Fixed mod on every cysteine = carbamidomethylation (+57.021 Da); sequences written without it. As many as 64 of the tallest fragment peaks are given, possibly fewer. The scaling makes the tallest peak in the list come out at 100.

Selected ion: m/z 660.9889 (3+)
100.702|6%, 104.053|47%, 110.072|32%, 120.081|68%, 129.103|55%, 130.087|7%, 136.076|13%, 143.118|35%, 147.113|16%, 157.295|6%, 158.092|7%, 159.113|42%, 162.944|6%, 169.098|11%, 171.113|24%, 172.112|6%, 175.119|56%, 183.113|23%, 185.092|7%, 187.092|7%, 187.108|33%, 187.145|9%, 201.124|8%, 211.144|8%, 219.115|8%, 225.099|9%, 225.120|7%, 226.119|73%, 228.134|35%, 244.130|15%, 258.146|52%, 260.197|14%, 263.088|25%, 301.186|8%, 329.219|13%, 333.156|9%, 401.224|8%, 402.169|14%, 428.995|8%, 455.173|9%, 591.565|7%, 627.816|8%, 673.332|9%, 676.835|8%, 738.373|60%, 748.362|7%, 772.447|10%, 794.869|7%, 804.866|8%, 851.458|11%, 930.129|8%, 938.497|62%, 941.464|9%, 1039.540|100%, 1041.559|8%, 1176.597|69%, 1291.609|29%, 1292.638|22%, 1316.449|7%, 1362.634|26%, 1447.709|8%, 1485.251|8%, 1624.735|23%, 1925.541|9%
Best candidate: VSGLMMAN[+0.9840]HTSISSLFER [95%]
Mods: deamidation on N8
Precursor mass error: +0.2 ppm
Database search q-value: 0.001
Measured neutral mass: 1979.945 Da
Order taken from the database: V1-S2, M5-A7, S13-L15, F16-E17
Fragment matches:
104.053 → M immonium
110.072 → H immonium
120.081 → F immonium
143.118 → GL-28 internal
158.092 → y1-17
159.113 → a2
169.098 → b2-18
171.113 → GL internal
175.119 → y1
183.113 → SI-18 internal
187.108 → b2
201.124 → SI internal
226.119 → y3^2+
244.130 → b3
258.146 → SGL internal
263.088 → MM internal
455.173 → MAN[+0.9840]H internal
673.332 → y12-17^2+
738.373 → y6
851.458 → y7
938.497 → y8
1039.540 → y9
1176.597 → y10
1291.609 → y11
1624.735 → y14

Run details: Origin (species): Homo sapiens. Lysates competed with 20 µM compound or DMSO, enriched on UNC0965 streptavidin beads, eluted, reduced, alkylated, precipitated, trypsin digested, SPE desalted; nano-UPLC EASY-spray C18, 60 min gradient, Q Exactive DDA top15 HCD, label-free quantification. Experimental condition: strain: MCF7; material: whole cell lysate; extract: affinity pull-down on immobilised UNC0965 (biotinylated UNC0638). Protease used: trypsin. Acquired on Q Exactive. Fragment m/z values are singly charged equivalents where a charge could be assigned, and as recorded otherwise.